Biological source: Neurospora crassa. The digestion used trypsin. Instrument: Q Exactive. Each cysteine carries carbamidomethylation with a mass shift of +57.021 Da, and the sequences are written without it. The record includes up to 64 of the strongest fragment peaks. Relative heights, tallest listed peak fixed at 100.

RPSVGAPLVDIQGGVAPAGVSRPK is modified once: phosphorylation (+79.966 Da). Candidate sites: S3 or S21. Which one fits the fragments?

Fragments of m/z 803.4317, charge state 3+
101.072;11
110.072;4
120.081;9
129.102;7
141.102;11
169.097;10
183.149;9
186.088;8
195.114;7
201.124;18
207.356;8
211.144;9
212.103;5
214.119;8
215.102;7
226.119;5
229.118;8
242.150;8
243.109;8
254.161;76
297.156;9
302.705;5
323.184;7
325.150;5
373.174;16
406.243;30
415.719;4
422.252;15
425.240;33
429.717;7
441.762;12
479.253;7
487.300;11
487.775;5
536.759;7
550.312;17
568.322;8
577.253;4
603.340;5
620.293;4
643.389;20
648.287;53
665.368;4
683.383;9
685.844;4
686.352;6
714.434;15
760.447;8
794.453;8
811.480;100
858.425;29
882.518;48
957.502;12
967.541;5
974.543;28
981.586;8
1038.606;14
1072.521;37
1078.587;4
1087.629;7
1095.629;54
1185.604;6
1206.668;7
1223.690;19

b6 at 648.287, y8 at 811.480 and y12 at 1095.629 can be matched with the modification on S3, but not with it on S21. The modification is assigned to S3: RPS[Phospho]VGAPLVDIQGGVAPAGVSRPK.

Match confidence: secure, 99%
Peak identities: 487.30 (y4), 643.39 (y6 +GV), 714.43 (y7 +A), 811.48 (y8 +P), 406.24 (y8^2), 882.52 (y9 +A), 441.76 (y9^2), 981.59 (y10 +V), 1038.61 (y11 +G), 1095.63 (y12 +G), 1223.69 (y13 +Q), 254.16 (b2 +RP), 577.25 (b5 +S[Phospho]VG), 648.29 (b6 +A), 373.17 (b7^2 +P), 858.43 (b8 +L), 429.72 (b8^2), 957.50 (b9 +V), 479.25 (b9^2), 1072.52 (b10 +D), 536.76 (b10^2), 1185.60 (b11 +I), 685.84 (b13^2 +QG), 129.10 (y1-18), 794.45 (y8-17), 1206.67 (y13-17), 603.34 (y13-18^2), 323.18 (b3-98), 422.25 (b4-98), 550.31 (b6-98), 760.45 (b8-98), 974.54 (b10-98), 487.78 (b10-98^2), 1087.63 (b11-98), 665.37 (b14-98^2), 620.29 (a6), 141.10 (int(AP-28)), 169.10 (int(AP)), 183.15 (int(PL-28)), 186.09 (int(QG)), 201.12 (int(DI-28)), 211.14 (int(PL)), 214.12 (int(GGV)), 215.10 (int(VD)), 226.12 (int(GAP)), 229.12 (int(DI)), 242.15 (int(IQ)), 243.11 (int(QGG)), 297.16 (int(APAG)), 425.24 (int(PLVD)), 568.32 (int(PAGVSR)), 101.07 (Imm-Q), 686.35 (b13^2+i)